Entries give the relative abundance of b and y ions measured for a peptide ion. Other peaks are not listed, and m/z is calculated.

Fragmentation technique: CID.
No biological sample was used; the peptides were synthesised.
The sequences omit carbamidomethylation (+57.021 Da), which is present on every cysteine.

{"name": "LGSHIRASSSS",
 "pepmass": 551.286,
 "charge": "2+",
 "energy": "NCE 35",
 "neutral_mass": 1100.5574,
 "mz_array": [171.113, 193.082, 254.648, 258.145, 280.114, 297.646, 332.698, 354.188, 367.146, 368.217, 395.204, 411.733, 422.717, 438.183, 455.249, 466.233, 494.744, 498.765, 508.288, 594.284, 664.389, 707.368, 735.426, 822.458, 844.427, 909.490, 931.459, 988.481, 996.522],
 "intensity_array": [200, 500, 2300, 400, 500, 1200, 200, 400, 1200, 400, 2500, 3799, 10000, 800, 5200, 7202, 8398, 7500, 5200, 8198, 2300, 6401, 1700, 1899, 2400, 1300, 500, 500, 400],
 "label": ["b2", "y2", "b5²⁺", "b3", "y3", "y6²⁺", "b6²⁺", "y7²⁺", "y4", "b7²⁺", "b4", "b8²⁺", "y8²⁺", "y5", "b9²⁺", "y9²⁺", "y10²⁺", "b10²⁺", "b5", "y6", "b6", "y7", "b7", "b8", "y8", "b9", "y9", "y10", "b10"]}

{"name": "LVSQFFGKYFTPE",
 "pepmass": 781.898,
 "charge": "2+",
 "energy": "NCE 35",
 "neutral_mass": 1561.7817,
 "mz_array": [245.113, 346.161, 493.229, 575.319, 609.321, 632.306, 656.293, 659.845, 675.822, 708.372, 722.387, 725.356, 841.409, 907.504, 988.477, 1070.567, 1135.546, 1217.635, 1318.683, 1350.636],
 "intensity_array": [3501, 1100, 100, 400, 100, 200, 300, 300, 400, 400, 800, 300, 1100, 500, 900, 500, 400, 2000, 10000, 200],
 "label": ["y2", "y3", "y4", "b5", "b10²⁺", "y10²⁺", "y5", "b11²⁺", "y11²⁺", "b12²⁺", "b6", "y12²⁺", "y7", "b8", "y8", "b9", "y9", "b10", "b11", "y11"]}

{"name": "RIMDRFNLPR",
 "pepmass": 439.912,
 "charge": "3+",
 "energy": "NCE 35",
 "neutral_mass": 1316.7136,
 "mz_array": [136.589, 175.119, 193.132, 201.120, 250.153, 258.634, 270.192, 272.172, 323.687, 336.684, 385.256, 401.233, 410.218, 459.251, 467.240, 499.299, 516.260, 523.782, 524.771, 572.308, 581.313, 646.367, 672.361],
 "intensity_array": [1160, 3767, 145, 870, 290, 290, 580, 1884, 724, 1449, 1740, 10000, 1160, 1014, 1305, 2754, 4927, 3188, 2174, 1305, 3623, 1305, 145],
 "label": ["y2²⁺", "y1", "y3²⁺", "b3²⁺", "y4²⁺", "b4²⁺", "b2", "y2", "y5²⁺", "b5²⁺", "y3", "b3", "b6²⁺", "y7²⁺", "b7²⁺", "y4", "b4", "b8²⁺", "y8²⁺", "b9²⁺", "y9²⁺", "y5", "b5"]}

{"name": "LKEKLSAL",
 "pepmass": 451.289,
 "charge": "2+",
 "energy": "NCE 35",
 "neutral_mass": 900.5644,
 "mz_array": [132.102, 203.139, 242.186, 290.171, 330.700, 371.229, 385.742, 394.747, 403.255, 499.324, 531.350, 612.408, 660.393, 699.440, 770.477, 788.488],
 "intensity_array": [300, 500, 1899, 200, 200, 1500, 3899, 5000, 400, 400, 1200, 600, 10000, 600, 1600, 800],
 "label": ["y1", "y2", "b2", "y3", "y6²⁺", "b3", "b7²⁺", "y7²⁺", "y4", "b4", "y5", "b5", "y6", "b6", "b7", "y7"]}

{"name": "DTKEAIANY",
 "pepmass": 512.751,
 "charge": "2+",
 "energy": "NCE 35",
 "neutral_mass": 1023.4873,
 "mz_array": [182.081, 217.082, 296.124, 329.674, 345.177, 365.193, 367.161, 404.714, 422.214, 455.237, 474.219, 480.245, 545.257, 551.282, 658.341, 680.325, 729.378, 808.420, 843.421],
 "intensity_array": [2200, 700, 3201, 200, 500, 200, 6499, 200, 1899, 200, 300, 2800, 2800, 200, 10000, 1100, 4399, 1700, 4900],
 "label": ["y1", "b2", "y2", "b6²⁺", "b3", "b7²⁺", "y3", "y7²⁺", "b8²⁺", "y8²⁺", "b4", "y4", "b5", "y5", "b6", "y6", "b7", "y7", "b8"]}

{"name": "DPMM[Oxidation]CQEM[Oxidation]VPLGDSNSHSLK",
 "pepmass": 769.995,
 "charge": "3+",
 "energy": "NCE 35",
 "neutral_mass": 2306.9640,
 "mz_array": [344.127, 347.229, 386.701, 444.215, 472.725, 484.288, 491.163, 529.267, 571.320, 577.794, 627.328, 651.194, 685.363, 700.846, 772.395, 779.252, 829.396, 887.422, 908.295, 909.411, 944.443, 981.378, 982.929, 1024.894, 1048.449, 1055.330, 1057.527, 1081.437, 1154.580, 1253.648, 1364.535],
 "intensity_array": [200, 300, 400, 100, 700, 200, 800, 300, 300, 10000, 1000, 800, 400, 600, 100, 700, 800, 600, 900, 4299, 2600, 400, 1700, 400, 1200, 1700, 800, 300, 9902, 100, 200],
 "label": ["b3", "y3", "y7²⁺", "y8²⁺", "y9²⁺", "y4", "b4", "y10²⁺", "y5", "y11²⁺", "y12²⁺", "b5", "y6", "y13²⁺", "y7", "b6", "y15²⁺", "y8", "b7", "y16²⁺", "y9", "b17²⁺", "y17²⁺", "b18²⁺", "y18²⁺", "b8", "y10", "b19²⁺", "y11", "y12", "b11"]}

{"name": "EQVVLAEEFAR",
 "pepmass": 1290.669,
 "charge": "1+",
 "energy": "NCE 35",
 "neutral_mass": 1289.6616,
 "mz_array": [393.224, 456.245, 522.267, 569.329, 640.366, 651.310, 722.347, 769.409, 835.431, 898.452, 934.499, 1033.568, 1045.520, 1116.557, 1161.626],
 "intensity_array": [1500, 200, 3999, 400, 500, 500, 1100, 600, 1200, 900, 1000, 1400, 500, 300, 10000],
 "label": ["y3", "b4", "y4", "b5", "b6", "y5", "y6", "b7", "y7", "b8", "y8", "y9", "b9", "b10", "y10"]}

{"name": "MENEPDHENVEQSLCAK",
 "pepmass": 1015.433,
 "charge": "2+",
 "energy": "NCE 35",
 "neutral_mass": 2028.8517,
 "mz_array": [375.133, 378.181, 491.265, 504.176, 578.297, 598.238, 601.229, 657.809, 662.759, 706.355, 715.322, 716.256, 726.788, 763.849, 770.304, 826.846, 828.370, 835.398, 853.315, 885.392, 906.862, 934.466, 942.380, 949.913, 982.357, 1048.509, 1096.400, 1177.552, 1195.468, 1314.611, 1324.511, 1429.638, 1452.570, 1526.690, 1539.602, 1652.686, 1655.733, 1769.776, 1812.716, 1883.753],
 "intensity_array": [800, 2900, 1400, 2200, 3101, 100, 100, 2500, 300, 3201, 200, 1100, 200, 10000, 600, 400, 600, 6099, 2700, 8901, 400, 2500, 1000, 1500, 3501, 5498, 1801, 5801, 4800, 5601, 4700, 1000, 3201, 9502, 1100, 2100, 200, 200, 1000, 400],
 "label": ["b3", "y3", "y4", "b4", "y5", "b10²⁺", "b5", "y11²⁺", "b11²⁺", "y6", "y12²⁺", "b6", "b12²⁺", "y13²⁺", "b13²⁺", "b14²⁺", "y14²⁺", "y7", "b7", "y15²⁺", "b15²⁺", "y8", "b16²⁺", "y16²⁺", "b8", "y9", "b9", "y10", "b10", "y11", "b11", "y12", "b12", "y13", "b13", "b14", "y14", "y15", "b15", "b16"]}

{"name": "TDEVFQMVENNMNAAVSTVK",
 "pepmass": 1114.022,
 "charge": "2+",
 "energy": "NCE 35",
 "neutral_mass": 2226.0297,
 "mz_array": [346.124, 347.229, 434.261, 445.193, 533.329, 592.261, 604.366, 639.311, 675.404, 720.320, 754.366, 789.446, 818.395, 851.360, 891.929, 920.487, 941.464, 950.429, 1005.985, 1034.530, 1063.498, 1079.471, 1148.573, 1193.514, 1277.615, 1307.557, 1376.684, 1438.598, 1507.724, 1552.641, 1623.678, 1635.783, 1694.715, 1782.851, 1793.783, 1881.920],
 "intensity_array": [500, 800, 8301, 1100, 3000, 1100, 3401, 300, 3501, 2000, 900, 4900, 900, 3201, 1700, 3701, 7300, 4900, 1000, 4600, 800, 3799, 7300, 1000, 10000, 1000, 5698, 1100, 2800, 400, 1000, 1200, 600, 400, 1200, 2000],
 "label": ["b3", "y3", "y4", "b4", "y5", "b5", "y6", "y12²⁺", "y7", "b6", "y14²⁺", "y8", "y15²⁺", "b7", "y16²⁺", "y9", "y17²⁺", "b8", "y18²⁺", "y10", "y19²⁺", "b9", "y11", "b10", "y12", "b11", "y13", "b12", "y14", "b13", "b14", "y15", "b15", "y16", "b16", "y17"]}

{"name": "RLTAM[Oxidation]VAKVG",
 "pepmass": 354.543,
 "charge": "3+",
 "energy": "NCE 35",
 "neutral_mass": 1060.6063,
 "mz_array": [175.108, 187.624, 237.158, 270.192, 295.160, 303.203, 310.675, 344.694, 346.194, 371.240, 374.240, 380.213, 396.718, 442.277, 444.260, 473.308, 493.794, 589.313, 620.344, 688.381, 759.418],
 "intensity_array": [100, 200, 1400, 600, 10000, 1200, 5898, 2100, 1600, 500, 6699, 400, 100, 5498, 200, 10000, 1200, 2500, 200, 100, 100],
 "label": ["y2", "y4²⁺", "y5²⁺", "b2", "b5²⁺", "y3", "y6²⁺", "b6²⁺", "y7²⁺", "b3", "y4", "b7²⁺", "y8²⁺", "b4", "b8²⁺", "y5", "b9²⁺", "b5", "y6", "b6", "b7"]}

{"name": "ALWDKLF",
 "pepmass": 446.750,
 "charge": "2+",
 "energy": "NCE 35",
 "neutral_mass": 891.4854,
 "mz_array": [166.086, 185.128, 279.170, 354.689, 364.211, 371.208, 407.265, 411.231, 522.292, 614.330, 708.372, 727.414],
 "intensity_array": [900, 2900, 200, 2200, 100, 500, 200, 400, 1300, 300, 10000, 1600],
 "label": ["y1", "b2", "y2", "y5²⁺", "b6²⁺", "b3", "y3", "y6²⁺", "y4", "b5", "y5", "b6"]}

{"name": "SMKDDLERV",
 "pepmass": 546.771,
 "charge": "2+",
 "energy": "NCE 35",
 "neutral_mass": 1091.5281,
 "mz_array": [219.080, 274.187, 345.660, 347.175, 403.230, 437.735, 462.202, 488.232, 503.255, 516.314, 577.229, 631.341, 690.313, 746.368, 819.355, 874.463],
 "intensity_array": [300, 600, 100, 200, 700, 10000, 1000, 1600, 900, 2400, 1000, 2600, 200, 7300, 300, 2700],
 "label": ["b2", "y2", "b6²⁺", "b3", "y3", "y7²⁺", "b4", "b8²⁺", "y8²⁺", "y4", "b5", "y5", "b6", "y6", "b7", "y7"]}

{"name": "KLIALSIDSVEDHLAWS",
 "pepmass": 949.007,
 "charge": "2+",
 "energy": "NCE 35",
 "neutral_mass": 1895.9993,
 "mz_array": [292.129, 355.270, 426.307, 520.821, 539.392, 579.757, 613.309, 626.424, 636.299, 642.856, 679.815, 711.385, 728.336, 736.357, 739.508, 767.927, 771.875, 803.446, 828.417, 854.535, 857.379, 884.959, 896.486, 941.567, 1040.635, 1043.479, 1158.506, 1169.678, 1271.590, 1284.705, 1358.622, 1421.763, 1471.706, 1534.848, 1542.743, 1605.885, 1655.828],
 "intensity_array": [100, 200, 400, 100, 1300, 1000, 600, 600, 100, 100, 100, 1801, 1200, 100, 900, 3201, 200, 7700, 400, 1400, 600, 500, 10000, 300, 700, 1100, 1200, 600, 600, 700, 1700, 500, 400, 300, 700, 400, 200],
 "label": ["y2", "b3", "b4", "b10²⁺", "b5", "y10²⁺", "y5", "b6", "y11²⁺", "b12²⁺", "y12²⁺", "b13²⁺", "y6", "y13²⁺", "b7", "b14²⁺", "y14²⁺", "b15²⁺", "y15²⁺", "b8", "y7", "y16²⁺", "b16²⁺", "b9", "b10", "y9", "y10", "b11", "y11", "b12", "y12", "b13", "y13", "b14", "y14", "b15", "y15"]}